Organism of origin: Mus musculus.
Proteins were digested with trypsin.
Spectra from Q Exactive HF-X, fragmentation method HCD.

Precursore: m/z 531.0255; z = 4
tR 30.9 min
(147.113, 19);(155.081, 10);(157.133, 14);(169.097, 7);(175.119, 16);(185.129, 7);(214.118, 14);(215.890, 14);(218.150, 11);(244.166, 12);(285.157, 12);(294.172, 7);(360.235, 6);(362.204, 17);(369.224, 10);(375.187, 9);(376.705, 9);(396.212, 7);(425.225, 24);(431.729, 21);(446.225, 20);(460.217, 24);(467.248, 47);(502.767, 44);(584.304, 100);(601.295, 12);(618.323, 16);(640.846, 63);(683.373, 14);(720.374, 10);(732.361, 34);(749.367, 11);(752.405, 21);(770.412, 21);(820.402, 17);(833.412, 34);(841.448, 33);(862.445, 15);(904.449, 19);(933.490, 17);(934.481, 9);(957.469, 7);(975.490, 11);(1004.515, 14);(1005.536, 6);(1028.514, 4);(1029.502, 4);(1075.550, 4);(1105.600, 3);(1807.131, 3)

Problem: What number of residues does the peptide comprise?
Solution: Length: 23 residues.

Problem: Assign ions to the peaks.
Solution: 147.113: y1; 157.133: a2; 185.129: b2; 214.118: int AAA; 218.150: y2; 285.157: int AAAA; 362.204: y4; 396.212: b8++; 431.729: b9++; 467.248: b10++; 502.767: b11++; 601.295: y6-NH3; 618.323: y6; 720.374: b7; 732.361: y7; 833.412: y8; 862.445: b9; 904.449: y9; 933.490: b10; 957.469: y10-H2O; 975.490: y10; 1004.515: b11; 1028.514: y11-H2O; 1029.502: y11-NH3

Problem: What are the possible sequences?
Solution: LAQQHAAAAAAAAAATNQQGSAK, confident, 99%

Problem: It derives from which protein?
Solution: F-box-like/WD repeat-containing protein TBL1XR1 (Tbl1xr1, Q8BHJ5), residues 103 to 125.

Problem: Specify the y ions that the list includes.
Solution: y1, y2, y4, y6, y7, y8, y9 and y10.

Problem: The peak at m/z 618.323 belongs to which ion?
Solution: Identity of m/z 618.323: y6 - the last 6 residues (QQGSAK), charge 1+.